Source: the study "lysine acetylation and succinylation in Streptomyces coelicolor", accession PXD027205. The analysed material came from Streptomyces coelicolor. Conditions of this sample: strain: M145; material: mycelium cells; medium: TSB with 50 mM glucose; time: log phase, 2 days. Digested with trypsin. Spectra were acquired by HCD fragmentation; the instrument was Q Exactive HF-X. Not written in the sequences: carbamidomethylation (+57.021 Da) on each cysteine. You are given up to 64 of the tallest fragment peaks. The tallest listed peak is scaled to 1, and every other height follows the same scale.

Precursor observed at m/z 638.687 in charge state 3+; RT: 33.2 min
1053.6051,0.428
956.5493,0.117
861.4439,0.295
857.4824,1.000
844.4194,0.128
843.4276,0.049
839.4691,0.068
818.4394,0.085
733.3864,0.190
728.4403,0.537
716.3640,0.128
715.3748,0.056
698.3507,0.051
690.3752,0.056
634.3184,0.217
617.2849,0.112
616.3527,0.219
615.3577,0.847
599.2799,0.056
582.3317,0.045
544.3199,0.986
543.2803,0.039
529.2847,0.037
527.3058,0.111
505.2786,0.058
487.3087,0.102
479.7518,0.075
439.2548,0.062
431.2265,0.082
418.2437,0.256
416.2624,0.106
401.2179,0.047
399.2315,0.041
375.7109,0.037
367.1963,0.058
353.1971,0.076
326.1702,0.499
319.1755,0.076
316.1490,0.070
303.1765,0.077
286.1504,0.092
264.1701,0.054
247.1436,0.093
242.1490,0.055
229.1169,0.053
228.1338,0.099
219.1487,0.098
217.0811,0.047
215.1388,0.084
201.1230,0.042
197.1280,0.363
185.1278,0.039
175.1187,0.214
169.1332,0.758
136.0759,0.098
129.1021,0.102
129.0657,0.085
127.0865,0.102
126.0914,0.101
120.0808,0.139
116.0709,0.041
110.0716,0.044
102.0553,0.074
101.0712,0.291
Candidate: VFK[Carbamyl]SEVQPVEIAGALQR
Est. probability: 75%
Also possible: [Carbamyl]-VFKSEVQPVEIAGALQR (10%); another sequence or form (15%)
Taxon: Streptomyces coelicolor; Observed mass: 1913.039 Da
Fragment ions for the first candidate: 101.0712 Imm-Q, 102.0553 Imm-E, 120.0808 Imm-F, 129.0657 internal AG, 169.1332 internal PV-CO, 175.1187 y1+, 185.1278 internal IA, 197.1280 internal PV, 201.1230 internal EV-CO, 217.0811 internal SE, 219.1487 a2+, 228.1338 internal VQ, 229.1169 internal EV, 242.1490 internal LQ, 247.1436 b2+, 286.1504 y2-NH3+, 303.1765 y2+, 316.1490 internal SEV, 319.1755 internal FK[Carbamyl], 326.1702 internal PVE, 367.1963 b6++, 399.2315 y3-NH3+, 401.2179 b3-NH3+, 416.2624 y3+, 418.2437 b3+, 431.2265 b7++, 439.2548 internal PVEI, 479.7518 b8++, 505.2786 b4+, 527.3058 y10++, 529.2847 b9++, 544.3199 y5+, 582.3317 y11-H2O++, 615.3577 y6+, 634.3184 b5+, 715.3748 b6-H2O+, 716.3640 b6-NH3+, 728.4403 y7+, 733.3864 b6+, 839.4691 y8-H2O+, 843.4276 b7-H2O+, 844.4194 b7-NH3+, 857.4824 y8+, 861.4439 b7+, 956.5493 y9+, 1053.6051 y10+